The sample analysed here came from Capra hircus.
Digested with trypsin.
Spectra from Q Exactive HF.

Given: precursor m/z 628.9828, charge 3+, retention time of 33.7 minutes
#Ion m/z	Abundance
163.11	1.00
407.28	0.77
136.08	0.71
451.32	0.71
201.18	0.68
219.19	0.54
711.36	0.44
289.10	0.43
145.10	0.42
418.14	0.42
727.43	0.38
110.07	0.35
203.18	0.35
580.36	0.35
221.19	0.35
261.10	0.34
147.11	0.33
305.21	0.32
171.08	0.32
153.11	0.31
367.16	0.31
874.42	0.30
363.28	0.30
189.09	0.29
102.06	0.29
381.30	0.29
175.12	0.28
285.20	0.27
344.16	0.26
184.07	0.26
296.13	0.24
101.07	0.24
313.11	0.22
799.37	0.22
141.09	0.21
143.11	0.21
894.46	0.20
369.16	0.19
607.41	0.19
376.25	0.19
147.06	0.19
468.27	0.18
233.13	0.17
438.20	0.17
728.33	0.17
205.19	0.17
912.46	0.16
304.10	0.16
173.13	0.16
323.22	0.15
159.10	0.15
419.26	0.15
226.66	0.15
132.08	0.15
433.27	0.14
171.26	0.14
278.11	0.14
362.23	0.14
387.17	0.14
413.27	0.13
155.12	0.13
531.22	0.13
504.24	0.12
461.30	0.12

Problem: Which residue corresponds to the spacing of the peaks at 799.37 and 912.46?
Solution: The spacing comes out at 113.09. That corresponds to leucine or isoleucine (L/I), residue mass 113.08.

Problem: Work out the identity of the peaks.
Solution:
175.12	y1 +R
504.24	y4 +EAE
728.33	y6 +SH
799.37	y7 +A
912.46	y8 +L
468.27	b1 +(+304.21)-Y
711.36	b4 +AGD
874.42	b5 +Y
894.46	y8-H2O
102.06	imm(E)
110.07	imm(H)
136.08	imm(Y)
305.21	tag ion

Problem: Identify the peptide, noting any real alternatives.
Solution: (+304.21)-YAGDYVLASHEAER
Match confidence: confident

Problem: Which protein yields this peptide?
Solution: Caveolae associated protein 2 (CAVIN2, A0A452FAV0), residues 395 to 408; number of other genes with the same peptide: 3.